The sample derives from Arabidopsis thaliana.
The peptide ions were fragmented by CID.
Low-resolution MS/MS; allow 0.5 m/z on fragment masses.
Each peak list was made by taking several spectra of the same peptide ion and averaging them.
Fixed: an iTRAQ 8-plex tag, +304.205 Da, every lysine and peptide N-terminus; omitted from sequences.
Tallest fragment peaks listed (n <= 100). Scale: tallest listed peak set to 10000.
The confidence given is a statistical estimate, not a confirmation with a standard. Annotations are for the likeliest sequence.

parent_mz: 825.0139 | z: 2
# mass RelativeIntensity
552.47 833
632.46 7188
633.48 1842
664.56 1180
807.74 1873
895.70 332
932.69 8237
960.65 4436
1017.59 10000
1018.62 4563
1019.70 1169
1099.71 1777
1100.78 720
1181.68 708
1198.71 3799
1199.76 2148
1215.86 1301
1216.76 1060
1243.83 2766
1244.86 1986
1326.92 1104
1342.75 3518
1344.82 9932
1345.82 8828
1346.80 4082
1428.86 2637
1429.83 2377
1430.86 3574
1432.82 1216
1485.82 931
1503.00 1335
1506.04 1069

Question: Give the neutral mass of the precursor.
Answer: 1648.013 Da; that is (m/z − 1.00728) times 2.

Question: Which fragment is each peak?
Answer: 664.56 y3 +NVK | 960.65 y6 +PAQ | 1017.59 y7 +G | 1243.83 y9 +IL | 632.46 b3 +TIL | 1099.71 b8 | 1198.71 b9 +V | 1181.68 b9-NH3 | 633.48 b3 isotope | 1018.62 y7 isotope | 1100.78 b8 isotope | 1199.76 b9 isotope | 1244.86 y9 isotope

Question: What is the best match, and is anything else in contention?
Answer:
* TILGPAQNVK 0.99

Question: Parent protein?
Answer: Probable mitochondrial-processing peptidase subunit beta, mitochondrial (MPPbeta, Q42290), residues 250 to 259.